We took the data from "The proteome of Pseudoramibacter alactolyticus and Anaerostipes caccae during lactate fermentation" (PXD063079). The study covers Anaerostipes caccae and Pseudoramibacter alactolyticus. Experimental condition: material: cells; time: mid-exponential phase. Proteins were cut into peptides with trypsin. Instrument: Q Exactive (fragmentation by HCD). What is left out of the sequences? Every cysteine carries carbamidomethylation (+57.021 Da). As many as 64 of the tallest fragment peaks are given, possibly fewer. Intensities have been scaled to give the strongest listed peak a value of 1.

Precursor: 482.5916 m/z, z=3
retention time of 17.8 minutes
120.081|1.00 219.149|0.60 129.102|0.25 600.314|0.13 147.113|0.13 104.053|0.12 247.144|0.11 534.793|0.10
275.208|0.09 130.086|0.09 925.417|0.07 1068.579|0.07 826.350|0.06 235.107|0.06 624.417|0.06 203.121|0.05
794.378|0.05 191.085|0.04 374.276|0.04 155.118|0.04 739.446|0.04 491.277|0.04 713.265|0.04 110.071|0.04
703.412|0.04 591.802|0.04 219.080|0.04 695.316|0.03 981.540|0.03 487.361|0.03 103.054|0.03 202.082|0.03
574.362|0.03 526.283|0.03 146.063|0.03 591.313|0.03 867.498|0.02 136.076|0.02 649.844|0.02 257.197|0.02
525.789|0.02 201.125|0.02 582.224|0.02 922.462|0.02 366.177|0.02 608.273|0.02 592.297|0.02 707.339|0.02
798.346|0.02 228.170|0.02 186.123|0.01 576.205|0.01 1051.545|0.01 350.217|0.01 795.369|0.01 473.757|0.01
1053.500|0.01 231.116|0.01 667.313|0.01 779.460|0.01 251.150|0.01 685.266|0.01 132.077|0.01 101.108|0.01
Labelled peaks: [(147.113, "y1"), (275.208, "y2"), (374.276, "y3"), (487.361, "y4"), (624.417, "y5"), (739.446, "y6"), (867.498, "y7"), (981.540, "y8"), (491.277, "y8^2"), (1068.579, "y9"), (534.793, "y9^2"), (600.314, "y10^2"), (649.844, "y11^2"), (247.144, "b2"), (129.102, "y1-H2O"), (130.086, "y1-NH3"), (257.197, "y2-H2O"), (1051.545, "y9-NH3"), (525.789, "y9-H2O^2"), (526.283, "y9-NH3^2"), (591.313, "y10-H2O^2"), (591.802, "y10-NH3^2"), (219.149, "a2"), (191.085, "internal-MS-CO"), (202.082, "internal-SN"), (203.121, "internal-VM-CO"), (219.080, "internal-MS"), (228.170, "internal-VK"), (231.116, "internal-VM"), (251.150, "internal-HL"), (350.217, "internal-HLV"), (366.177, "internal-DHL"), (101.108, "imm K"), (104.053, "imm M"), (110.071, "imm H"), (120.081, "imm F")]
Ranking: {"FVMSNQDHLVKK": "99%"}
Chemical formula: C64H104N18O18S
Backbone bonds with an ion: 11 of 11
Taxon: Pseudoramibacter alactolyticus